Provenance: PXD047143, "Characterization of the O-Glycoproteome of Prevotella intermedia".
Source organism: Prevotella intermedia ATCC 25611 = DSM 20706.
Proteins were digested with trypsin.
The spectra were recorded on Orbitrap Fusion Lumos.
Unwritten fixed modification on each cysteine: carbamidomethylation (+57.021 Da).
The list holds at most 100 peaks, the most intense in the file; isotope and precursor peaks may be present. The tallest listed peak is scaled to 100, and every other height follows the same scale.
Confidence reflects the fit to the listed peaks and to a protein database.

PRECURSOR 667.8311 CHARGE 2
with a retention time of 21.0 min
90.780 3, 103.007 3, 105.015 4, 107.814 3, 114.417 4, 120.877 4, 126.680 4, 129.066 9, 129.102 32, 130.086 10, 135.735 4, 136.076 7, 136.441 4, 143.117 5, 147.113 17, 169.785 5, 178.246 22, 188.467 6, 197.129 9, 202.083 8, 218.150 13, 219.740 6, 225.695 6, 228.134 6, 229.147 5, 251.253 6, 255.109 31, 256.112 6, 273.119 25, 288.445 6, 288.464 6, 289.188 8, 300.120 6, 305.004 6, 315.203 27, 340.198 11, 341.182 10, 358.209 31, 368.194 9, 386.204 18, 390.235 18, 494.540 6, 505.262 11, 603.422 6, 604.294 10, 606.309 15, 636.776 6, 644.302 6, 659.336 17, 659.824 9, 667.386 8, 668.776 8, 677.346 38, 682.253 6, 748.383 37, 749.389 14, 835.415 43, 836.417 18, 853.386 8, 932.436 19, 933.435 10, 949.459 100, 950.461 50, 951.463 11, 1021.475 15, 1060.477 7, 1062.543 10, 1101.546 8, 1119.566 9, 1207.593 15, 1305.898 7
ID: GASGINSAATDTAAK (99%)
Calculated monoisotopic mass: 1333.6474 Da | Intensity explained: 68% | Precursor neutral mass: 1333.648 Da
Ions assigned:
- 949.459: y10
- 950.461: y10 isotope
- 835.415: y9
- 677.346: y7
- 748.383: y8
- 129.102: y1-H2O
- 255.109: b4-H2O
- 358.209: a5
- 273.119: b4
- 932.436: y10-NH3
- 836.417: y9 isotope
- 390.235: y4
- 386.204: b5
- 659.336: y7-H2O
- 147.113: y1
- 606.309: y6
- 749.389: y8 isotope
- 218.150: y2
- 951.463: y10 2nd isotope
- 505.262: y5
- 1062.543: y11
- 130.086: y1-NH3
- 933.435: y10-NH3 isotope
- 129.066: b2
- 368.194: b5-H2O
- 1119.566: y12
- 202.083: internal NS
- 1101.546: y12-H2O
- 289.188: y3
- 228.134: internal IN
- 256.112: b4-H2O isotope